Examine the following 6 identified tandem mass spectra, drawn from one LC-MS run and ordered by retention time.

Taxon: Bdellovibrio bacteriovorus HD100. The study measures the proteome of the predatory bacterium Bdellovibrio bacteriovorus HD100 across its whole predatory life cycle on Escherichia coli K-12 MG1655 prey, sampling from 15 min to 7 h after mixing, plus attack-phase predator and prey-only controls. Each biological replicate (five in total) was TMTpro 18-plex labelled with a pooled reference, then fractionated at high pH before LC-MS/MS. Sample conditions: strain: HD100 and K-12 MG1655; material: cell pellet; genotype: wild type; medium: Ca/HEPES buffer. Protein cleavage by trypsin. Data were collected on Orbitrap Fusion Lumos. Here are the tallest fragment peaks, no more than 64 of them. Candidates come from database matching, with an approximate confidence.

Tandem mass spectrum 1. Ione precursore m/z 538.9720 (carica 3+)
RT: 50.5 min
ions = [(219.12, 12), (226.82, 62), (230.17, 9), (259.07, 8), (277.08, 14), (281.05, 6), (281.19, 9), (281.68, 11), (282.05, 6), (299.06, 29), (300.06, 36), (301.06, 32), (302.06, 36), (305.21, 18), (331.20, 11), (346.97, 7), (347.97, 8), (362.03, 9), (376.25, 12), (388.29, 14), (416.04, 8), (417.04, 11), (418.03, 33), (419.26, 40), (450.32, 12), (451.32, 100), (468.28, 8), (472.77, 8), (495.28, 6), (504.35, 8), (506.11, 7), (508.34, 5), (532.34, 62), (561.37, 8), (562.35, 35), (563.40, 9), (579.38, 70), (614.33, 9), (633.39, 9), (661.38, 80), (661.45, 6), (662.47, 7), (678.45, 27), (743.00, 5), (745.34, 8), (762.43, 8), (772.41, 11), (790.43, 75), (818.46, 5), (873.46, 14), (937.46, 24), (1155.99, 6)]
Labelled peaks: 451.32 = y1; 579.38 = y2; 678.45 = y3; 419.26 = b1; 532.34 = b2; 661.38 = b3; 790.43 = b4; 937.46 = b5; 561.37 = y2-H2O; 562.35 = y2-NH3; 281.68 = y2-NH3++; 772.41 = b4-H2O; 873.46 = b5-CH4SO; 504.35 = a2; 633.39 = a3; 762.43 = a4; 259.07 = int(EM(ox)-H2O); 277.08 = int(EM(ox)); 305.21 = cleaved tag
Proposed peptides:
* (tmtpro)-NLEEM(ox)VQK(tmtpro) (prob. 99%)
Bond coverage: 7 of 7
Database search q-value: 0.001
Protein match: Regulator protein pilR (pilR, Q6MMW0)
Order taken from the database: none

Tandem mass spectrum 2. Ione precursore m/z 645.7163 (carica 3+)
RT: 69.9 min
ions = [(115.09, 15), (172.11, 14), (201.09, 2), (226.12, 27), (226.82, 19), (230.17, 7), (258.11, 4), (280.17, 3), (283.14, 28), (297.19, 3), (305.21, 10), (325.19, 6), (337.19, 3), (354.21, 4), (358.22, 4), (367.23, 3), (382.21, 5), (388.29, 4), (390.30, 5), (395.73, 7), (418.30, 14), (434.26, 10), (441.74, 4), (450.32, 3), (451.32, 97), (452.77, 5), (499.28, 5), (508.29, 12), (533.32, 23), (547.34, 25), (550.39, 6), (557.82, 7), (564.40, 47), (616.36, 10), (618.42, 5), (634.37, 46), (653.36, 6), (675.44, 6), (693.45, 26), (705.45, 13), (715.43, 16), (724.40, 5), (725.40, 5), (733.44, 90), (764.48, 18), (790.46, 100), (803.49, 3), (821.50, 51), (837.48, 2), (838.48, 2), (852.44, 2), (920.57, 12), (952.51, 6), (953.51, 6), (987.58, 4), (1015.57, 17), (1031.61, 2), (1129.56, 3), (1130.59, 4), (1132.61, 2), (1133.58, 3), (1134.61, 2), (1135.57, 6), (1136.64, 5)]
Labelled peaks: 451.32 = y1; 564.40 = y2; 693.45 = y3; 764.48 = y4; 821.50 = y5; 920.57 = y6; 418.30 = b1; 533.32 = b2; 634.37 = b3; 733.44 = b4; 790.46 = b5; 1015.57 = b7; 675.44 = y3-H2O; 803.49 = y5-H2O; 1031.61 = y7-NH3; 616.36 = b3-H2O; 715.43 = b4-H2O; 390.30 = a1; 705.45 = a4; 987.58 = a7; 201.09 = int(AE); 226.12 = int(PQ); 258.11 = int(GAE); 283.14 = int(GPQ); 325.19 = int(PQV); 382.21 = int(VGPQ); 305.21 = cleaved tag
Proposed peptides:
* (tmtpro)-IDTVGPQVGAELK(tmtpro) (prob. 99%)
Bond coverage: 11 of 12
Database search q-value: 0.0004
Protein match: Protein-export membrane protein SecF (secF, Q6MKZ3)
Order taken from the database: P6-Q7
Further peaks fit a co-eluting peptide: (tmtpro)-AYNALDMETAVK(tmtpro) (3+, m/z 645.36): 550.39 = y2; 653.36 = b3; 724.40 = b4; 837.48 = b5; 952.51 = b6

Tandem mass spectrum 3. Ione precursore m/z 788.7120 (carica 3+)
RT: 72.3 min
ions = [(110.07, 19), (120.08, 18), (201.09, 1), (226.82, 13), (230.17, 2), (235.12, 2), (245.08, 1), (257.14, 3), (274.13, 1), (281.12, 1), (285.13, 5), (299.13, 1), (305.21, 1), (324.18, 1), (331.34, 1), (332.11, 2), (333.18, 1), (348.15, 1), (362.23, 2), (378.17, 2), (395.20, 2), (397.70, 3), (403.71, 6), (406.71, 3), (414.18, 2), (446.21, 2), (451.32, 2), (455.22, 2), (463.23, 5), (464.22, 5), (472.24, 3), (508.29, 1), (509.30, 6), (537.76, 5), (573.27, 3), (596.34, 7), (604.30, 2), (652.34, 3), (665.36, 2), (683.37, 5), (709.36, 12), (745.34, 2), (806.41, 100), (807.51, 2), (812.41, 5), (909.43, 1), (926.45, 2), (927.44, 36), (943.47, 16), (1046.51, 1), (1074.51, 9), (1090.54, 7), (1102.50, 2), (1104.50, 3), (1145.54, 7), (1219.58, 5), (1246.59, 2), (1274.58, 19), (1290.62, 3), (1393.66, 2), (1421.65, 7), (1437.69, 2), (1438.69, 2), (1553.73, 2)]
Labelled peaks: 395.20 = y3; 508.29 = y4; 652.34 = y6; 709.36 = y7; 806.41 = y8; 403.71 = y8++; 943.47 = y9; 472.24 = y9++; 1090.54 = y10; 1219.58 = y11; 1290.62 = y12; 1437.69 = y13; 362.23 = b1; 509.30 = b2; 596.34 = b3; 683.37 = b4; 812.41 = b5; 927.44 = b6; 1074.51 = b7; 1145.54 = b8; 1274.58 = b9; 1421.65 = b10; 378.17 = y3-NH3; 926.45 = y9-NH3; 463.23 = y9-H2O++; 665.36 = b4-H2O; 909.43 = b6-H2O; 1046.51 = a7; 1246.59 = a9; 1393.66 = a10; 201.09 = int(AE); 235.12 = int(HP); 245.08 = int(ED); 257.14 = int(FH-CO); 285.13 = int(FH); 299.13 = int(PGGS); 332.11 = int(SED); 348.15 = int(FAE); 414.18 = int(EFH); 110.07 = Imm-H; 120.08 = Imm-F; 305.21 = cleaved tag; 1438.69 = y13 isotope
Proposed peptides:
* (tmtpro)-GFSSEDFAEFHPGGSLGYR (prob. 99%)
Bond coverage: 15 of 18
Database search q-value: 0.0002
Protein match: Polysialic acid capsule expression protein (kpsF, Q6MPN9)
Order taken from the database: G14-S15, G17-R19

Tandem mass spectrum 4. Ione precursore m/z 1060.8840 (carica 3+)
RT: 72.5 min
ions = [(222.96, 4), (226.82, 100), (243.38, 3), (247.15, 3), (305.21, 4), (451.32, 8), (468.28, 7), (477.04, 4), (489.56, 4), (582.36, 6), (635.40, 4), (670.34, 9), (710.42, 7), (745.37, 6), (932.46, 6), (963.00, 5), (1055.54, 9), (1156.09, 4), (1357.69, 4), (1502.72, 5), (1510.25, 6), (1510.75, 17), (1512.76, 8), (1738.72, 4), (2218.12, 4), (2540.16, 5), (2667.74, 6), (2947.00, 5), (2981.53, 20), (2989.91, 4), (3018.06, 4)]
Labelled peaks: 451.32 = y1; 582.36 = y2; 710.42 = y3; 468.28 = b1; 670.34 = b3; 932.46 = b5; 963.00 = b11++; 305.21 = cleaved tag
Proposed peptides:
* (tmtpro)-YSDYVTNSK(tmtpro)EEFGDNLQMK(tmtpro) (prob. 90%)
Bond coverage: 7 of 18
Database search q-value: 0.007
Protein match: Hypthetical protein (Bd2100, Q6MLB4)
Order taken from the database: S2-D3, Y4-V5, T6-E11, F12-L16

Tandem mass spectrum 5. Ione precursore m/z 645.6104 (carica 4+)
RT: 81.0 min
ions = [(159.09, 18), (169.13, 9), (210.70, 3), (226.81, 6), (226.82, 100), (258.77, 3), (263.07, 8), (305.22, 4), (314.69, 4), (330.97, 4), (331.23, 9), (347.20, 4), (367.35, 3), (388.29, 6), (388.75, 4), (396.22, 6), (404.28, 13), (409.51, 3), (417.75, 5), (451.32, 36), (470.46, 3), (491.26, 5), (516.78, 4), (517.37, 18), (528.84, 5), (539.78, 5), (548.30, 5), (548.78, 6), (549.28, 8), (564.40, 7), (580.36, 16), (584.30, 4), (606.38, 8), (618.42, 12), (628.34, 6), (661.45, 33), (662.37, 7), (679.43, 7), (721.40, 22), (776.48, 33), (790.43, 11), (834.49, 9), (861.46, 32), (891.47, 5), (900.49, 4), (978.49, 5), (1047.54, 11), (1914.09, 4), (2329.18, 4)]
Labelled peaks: 451.32 = y1; 564.40 = y2; 661.45 = y3; 331.23 = y3++; 528.84 = y7++; 606.38 = b3; 721.40 = b4; 834.49 = b5; 396.22 = int(PIGQ)
Proposed peptides:
* (tmtpro)-TSLDLM(ox)DAVADAPIGQPIK(tmtpro) (prob. 90%)
Bond coverage: 7 of 18
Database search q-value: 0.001
Protein match: Probable periplasmic serine endoprotease DegP-like (algY, Q6MJH7)
Order taken from the database: T1-L3, M6-A12, P13-Q16

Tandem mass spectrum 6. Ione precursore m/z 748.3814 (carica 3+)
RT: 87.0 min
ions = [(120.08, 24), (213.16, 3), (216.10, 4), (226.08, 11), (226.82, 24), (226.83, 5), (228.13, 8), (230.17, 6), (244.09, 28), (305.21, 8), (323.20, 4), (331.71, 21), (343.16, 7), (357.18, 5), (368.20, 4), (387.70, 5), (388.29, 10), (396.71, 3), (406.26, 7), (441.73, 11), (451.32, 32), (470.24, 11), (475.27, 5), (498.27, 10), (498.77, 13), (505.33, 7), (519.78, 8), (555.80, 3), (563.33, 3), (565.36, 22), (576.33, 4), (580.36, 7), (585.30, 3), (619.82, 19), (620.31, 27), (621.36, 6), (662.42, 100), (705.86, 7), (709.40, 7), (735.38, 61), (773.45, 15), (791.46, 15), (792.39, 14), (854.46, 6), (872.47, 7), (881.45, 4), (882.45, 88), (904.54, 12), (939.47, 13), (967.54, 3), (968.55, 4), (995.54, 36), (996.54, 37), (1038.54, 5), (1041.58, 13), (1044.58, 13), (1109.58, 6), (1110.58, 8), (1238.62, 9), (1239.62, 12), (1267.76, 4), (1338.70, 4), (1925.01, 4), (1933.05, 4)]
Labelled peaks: 451.32 = y1; 580.36 = y2; 709.40 = y3; 872.47 = y4; 576.33 = b3; 939.47 = b6; 1038.54 = b7; 563.33 = y2-NH3; 854.46 = y4-H2O; 406.26 = a1; 120.08 = Imm-F; 305.21 = cleaved tag
Proposed peptides:
* (tmtpro)-EAATDFVMAMYEEK(tmtpro) (prob. 90%)
Bond coverage: 7 of 13
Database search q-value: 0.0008
Protein match: Orotidine 5'-phosphate decarboxylase (pyrF, Q6MIZ8)
Order taken from the database: E1-A3, T4-F6, M8-M10
Further peaks fit a co-eluting peptide: (tmtpro)-TVDDFINEVIEPNK(tmtpro) (3+, m/z 747.75): 505.33 = b2; 565.36 = y2; 662.42 = y3; 735.38 = b4; 791.46 = y4; 882.45 = b5; 904.54 = y5; 995.54 = b6; 1109.58 = b7; 1238.62 = b8